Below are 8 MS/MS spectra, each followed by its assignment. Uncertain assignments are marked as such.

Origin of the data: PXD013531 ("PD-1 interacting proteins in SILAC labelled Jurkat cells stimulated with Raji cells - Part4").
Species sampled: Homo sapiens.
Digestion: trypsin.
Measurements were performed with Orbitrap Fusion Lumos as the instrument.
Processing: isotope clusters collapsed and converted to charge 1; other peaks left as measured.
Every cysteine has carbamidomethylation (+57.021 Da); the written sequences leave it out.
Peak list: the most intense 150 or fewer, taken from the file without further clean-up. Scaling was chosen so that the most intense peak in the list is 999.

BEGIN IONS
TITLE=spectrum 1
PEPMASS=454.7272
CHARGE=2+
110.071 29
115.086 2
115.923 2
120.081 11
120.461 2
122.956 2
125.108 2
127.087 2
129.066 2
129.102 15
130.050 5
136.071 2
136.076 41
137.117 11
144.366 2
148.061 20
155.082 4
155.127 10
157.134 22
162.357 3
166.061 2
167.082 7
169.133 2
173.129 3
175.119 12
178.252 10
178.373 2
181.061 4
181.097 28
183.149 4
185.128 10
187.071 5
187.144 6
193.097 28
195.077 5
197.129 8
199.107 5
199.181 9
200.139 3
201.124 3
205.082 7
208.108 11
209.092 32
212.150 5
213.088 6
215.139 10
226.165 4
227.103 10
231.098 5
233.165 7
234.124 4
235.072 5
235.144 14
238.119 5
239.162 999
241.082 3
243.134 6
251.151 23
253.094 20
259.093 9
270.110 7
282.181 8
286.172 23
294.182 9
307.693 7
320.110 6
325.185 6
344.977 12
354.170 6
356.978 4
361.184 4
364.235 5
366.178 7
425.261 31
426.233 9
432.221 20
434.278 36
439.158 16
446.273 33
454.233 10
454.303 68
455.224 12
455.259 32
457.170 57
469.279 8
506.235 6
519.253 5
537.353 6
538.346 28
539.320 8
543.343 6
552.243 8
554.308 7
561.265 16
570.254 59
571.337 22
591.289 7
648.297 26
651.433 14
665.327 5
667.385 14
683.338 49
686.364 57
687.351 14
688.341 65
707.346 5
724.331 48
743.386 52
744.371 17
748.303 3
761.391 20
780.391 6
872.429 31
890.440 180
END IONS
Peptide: QPLLHDGE
Estimated probability: 0.98
Competing matches: none in contention
Ions assigned:
ion	m/z
immonium H	110.07
y(1)-H2O	130.05
y(1)	148.06
y(2)-H2O	187.07
y(2)	205.08
b(2)-H2O	208.11
b(2)-NH3	209.09
b(5)-H2O^2	286.17
y(3)	320.11
internal LLH	364.24
internal LHD	366.18
b(4)-H2O	434.28
y(4)-H2O	439.16
y(4)	457.17
y(5)-H2O	552.24
y(5)	570.25
b(5)-H2O	571.34
y(6)-H2O	665.33
y(6)	683.34
b(6)-H2O	686.36
b(6)-NH3	687.35
b(7)-H2O	743.39
b(7)-NH3	744.37
b(7)	761.39
y(7)	780.39

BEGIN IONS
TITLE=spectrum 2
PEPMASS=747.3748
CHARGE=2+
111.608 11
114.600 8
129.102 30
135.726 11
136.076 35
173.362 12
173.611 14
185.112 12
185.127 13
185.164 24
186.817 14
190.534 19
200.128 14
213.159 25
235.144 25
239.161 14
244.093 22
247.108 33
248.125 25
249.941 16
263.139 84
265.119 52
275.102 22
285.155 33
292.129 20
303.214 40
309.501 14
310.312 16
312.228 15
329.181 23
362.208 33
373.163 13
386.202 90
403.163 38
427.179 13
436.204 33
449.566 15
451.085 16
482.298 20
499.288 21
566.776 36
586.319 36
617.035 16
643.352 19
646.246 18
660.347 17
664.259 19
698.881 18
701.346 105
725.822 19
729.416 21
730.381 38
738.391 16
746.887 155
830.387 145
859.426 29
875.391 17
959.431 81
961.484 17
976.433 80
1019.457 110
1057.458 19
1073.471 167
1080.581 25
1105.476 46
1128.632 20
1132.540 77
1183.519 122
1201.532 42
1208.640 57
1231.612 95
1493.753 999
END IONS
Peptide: YVVLCESPQDKR
Estimated probability: 0.99
Competing matches: none in contention
Ions assigned:
ion	m/z
immonium Y	136.08
a(2)	235.14
b(2)	263.14
y(2)	303.21
b(3)	362.21
y(9)^2	566.78
y(5)	643.35
y(6)	730.38
y(7)	859.43
y(8)	1019.46
y(9)	1132.54
y(10)	1231.61

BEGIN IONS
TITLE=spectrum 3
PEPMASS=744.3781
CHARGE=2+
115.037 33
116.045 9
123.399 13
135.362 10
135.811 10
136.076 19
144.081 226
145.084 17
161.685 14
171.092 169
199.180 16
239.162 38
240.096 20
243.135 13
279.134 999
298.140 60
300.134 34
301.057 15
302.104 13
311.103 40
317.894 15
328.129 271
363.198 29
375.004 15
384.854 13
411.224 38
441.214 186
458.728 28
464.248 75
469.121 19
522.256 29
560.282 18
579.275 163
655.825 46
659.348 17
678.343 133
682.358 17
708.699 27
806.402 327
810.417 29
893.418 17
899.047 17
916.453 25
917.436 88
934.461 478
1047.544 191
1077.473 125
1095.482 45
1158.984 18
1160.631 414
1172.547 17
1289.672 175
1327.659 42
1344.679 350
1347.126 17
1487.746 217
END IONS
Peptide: GKNYPIM[Oxidation]NLHER
Estimated probability: 0.50
Competing matches: none in contention
Ions assigned:
ion	m/z
immonium Y	136.08
y(3)	441.21
b(8)-H2O^2	458.73
b(5)	560.28
b(8)-NH3	917.44
b(8)	934.46
b(9)	1047.54
prec	1487.75

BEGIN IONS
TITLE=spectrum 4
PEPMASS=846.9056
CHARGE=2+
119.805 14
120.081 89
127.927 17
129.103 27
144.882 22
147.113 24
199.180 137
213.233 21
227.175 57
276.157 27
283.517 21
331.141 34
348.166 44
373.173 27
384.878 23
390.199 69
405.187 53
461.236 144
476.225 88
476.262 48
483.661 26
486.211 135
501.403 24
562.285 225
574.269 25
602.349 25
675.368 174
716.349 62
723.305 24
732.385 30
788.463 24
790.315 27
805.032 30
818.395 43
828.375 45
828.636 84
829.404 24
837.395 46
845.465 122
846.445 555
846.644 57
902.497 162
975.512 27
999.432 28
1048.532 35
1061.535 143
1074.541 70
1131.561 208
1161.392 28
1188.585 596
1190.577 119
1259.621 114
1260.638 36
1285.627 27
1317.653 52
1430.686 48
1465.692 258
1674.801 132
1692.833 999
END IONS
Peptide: QSSLSEVSGGQKDNEK
Estimated probability: 0.90
Competing matches: none in contention
Ions assigned:
ion	m/z
y(1)-H2O	129.10
y(1)	147.11
y(2)	276.16
y(3)-NH3	373.17
y(3)	390.20
b(5)-NH3	486.21
b(8)	818.40
y(10)	1061.54
b(12)	1188.59
y(11)	1190.58
b(13)-H2O	1285.63

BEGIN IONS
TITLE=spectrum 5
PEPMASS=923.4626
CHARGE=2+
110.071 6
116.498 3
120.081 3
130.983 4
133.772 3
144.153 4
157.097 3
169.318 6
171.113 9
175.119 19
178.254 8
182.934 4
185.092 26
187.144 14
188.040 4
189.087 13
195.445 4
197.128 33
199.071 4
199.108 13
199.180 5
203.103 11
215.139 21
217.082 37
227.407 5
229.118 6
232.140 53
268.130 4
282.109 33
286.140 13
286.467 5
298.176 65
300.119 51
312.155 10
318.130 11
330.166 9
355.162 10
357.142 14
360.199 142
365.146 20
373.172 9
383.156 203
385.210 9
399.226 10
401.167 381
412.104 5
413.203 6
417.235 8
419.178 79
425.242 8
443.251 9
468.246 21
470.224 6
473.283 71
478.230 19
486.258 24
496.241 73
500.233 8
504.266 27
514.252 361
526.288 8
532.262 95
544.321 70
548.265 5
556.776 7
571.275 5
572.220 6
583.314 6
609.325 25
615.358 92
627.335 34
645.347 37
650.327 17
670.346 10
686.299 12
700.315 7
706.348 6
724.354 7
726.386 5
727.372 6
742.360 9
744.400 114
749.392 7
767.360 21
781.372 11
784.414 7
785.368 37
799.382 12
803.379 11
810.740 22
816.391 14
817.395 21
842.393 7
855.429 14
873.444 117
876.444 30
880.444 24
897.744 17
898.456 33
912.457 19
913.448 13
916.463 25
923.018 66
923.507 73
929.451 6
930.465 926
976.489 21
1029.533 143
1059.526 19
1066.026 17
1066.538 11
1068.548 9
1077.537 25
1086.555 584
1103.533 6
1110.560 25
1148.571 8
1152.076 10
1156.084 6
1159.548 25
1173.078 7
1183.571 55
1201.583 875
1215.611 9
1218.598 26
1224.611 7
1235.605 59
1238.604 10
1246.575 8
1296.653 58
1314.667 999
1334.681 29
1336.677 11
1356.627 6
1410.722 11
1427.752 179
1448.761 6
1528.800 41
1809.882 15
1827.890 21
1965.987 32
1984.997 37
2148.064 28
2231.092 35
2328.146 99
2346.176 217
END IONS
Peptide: HAFNM[Oxidation]LISDRLGYHR
Estimated probability: 0.60
Competing matches: none in contention
Ions assigned:
ion	m/z
immonium H	110.07
immonium F	120.08
internal LG	171.11
y(1)	175.12
b(7)-H2O^2	413.20
b(4)	470.22
y(4)-H2O	514.25
y(4)	532.26
y(5)	645.35
y(6)-NH3	784.41
y(7)-H2O	898.46
b(8)-H2O	912.46
y(7)	916.46
b(8)	930.47
b(10)-H2O	1183.57
b(10)	1201.58
b(11)-H2O	1296.65
b(11)	1314.67

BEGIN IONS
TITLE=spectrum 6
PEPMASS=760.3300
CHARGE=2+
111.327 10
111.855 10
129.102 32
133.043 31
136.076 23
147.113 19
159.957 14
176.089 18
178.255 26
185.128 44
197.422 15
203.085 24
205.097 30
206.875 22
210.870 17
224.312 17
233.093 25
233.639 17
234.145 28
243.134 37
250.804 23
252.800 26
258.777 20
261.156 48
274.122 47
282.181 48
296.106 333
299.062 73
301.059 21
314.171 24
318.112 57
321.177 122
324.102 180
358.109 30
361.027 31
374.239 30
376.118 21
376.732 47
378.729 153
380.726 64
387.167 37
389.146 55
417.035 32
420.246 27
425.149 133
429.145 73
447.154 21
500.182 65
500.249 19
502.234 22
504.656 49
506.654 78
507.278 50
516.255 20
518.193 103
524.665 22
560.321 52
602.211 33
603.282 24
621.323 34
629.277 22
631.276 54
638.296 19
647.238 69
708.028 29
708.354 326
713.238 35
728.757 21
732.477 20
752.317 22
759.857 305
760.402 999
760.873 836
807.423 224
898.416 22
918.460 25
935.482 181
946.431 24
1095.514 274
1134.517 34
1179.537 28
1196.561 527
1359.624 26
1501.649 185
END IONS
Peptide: CYTCQVSNSVSSK
Estimated probability: 0.99
Competing matches: none in contention
Ions assigned:
ion	m/z
y(1)-H2O	129.10
a(1)	133.04
immonium Y	136.08
y(1)	147.11
y(2)	234.15
a(2)	296.11
y(3)	321.18
b(2)	324.10
y(4)	420.25
b(3)	425.15
y(5)	507.28
y(6)	621.32
y(7)	708.35
b(5)	713.24
y(8)	807.42
y(9)-NH3	918.46
y(9)	935.48
y(10)	1095.51
y(11)-NH3	1179.54
y(11)	1196.56
y(12)	1359.62

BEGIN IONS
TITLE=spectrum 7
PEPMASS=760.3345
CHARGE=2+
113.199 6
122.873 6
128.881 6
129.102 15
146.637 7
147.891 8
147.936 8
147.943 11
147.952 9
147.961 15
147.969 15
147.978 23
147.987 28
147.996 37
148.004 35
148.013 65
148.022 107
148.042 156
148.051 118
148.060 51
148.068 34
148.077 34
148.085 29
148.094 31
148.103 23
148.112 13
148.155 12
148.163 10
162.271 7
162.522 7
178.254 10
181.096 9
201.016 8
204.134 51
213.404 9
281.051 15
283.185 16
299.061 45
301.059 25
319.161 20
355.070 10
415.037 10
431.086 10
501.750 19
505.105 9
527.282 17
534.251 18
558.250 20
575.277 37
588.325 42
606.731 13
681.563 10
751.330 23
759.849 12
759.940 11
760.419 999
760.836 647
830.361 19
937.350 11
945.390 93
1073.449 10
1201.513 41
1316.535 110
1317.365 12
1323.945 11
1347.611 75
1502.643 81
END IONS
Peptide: GDETDRGVDQQDGK
Estimated probability: 0.99
Competing matches: none in contention
Ions assigned:
ion	m/z
y(1)-H2O	129.10
y(2)	204.13
y(3)	319.16
y(9)^2	501.75
y(5)-NH3	558.25
y(5)	575.28
prec-H2O^2	751.33
b(8)	830.36
b(9)	945.39
b(10)	1073.45
b(11)	1201.51
b(12)	1316.54
y(12)	1347.61

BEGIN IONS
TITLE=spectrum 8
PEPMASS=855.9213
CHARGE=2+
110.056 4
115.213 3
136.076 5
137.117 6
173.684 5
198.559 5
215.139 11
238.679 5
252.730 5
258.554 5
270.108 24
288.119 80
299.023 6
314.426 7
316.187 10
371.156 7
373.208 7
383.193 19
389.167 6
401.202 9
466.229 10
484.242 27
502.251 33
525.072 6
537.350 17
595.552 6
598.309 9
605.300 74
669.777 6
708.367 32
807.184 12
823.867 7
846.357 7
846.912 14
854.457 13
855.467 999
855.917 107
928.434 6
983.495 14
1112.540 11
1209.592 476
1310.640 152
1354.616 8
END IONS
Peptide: DKNGM[Oxidation]PVEPKPEPEK
Estimated probability: 0.55
Competing matches: none in contention
Ions assigned:
ion	m/z
y(3)	373.21
y(4)-H2O	484.24
y(4)	502.25
b(11)^2	605.30
prec-H2O^2	846.91
prec^2	855.92
b(10)	1112.54
b(11)	1209.59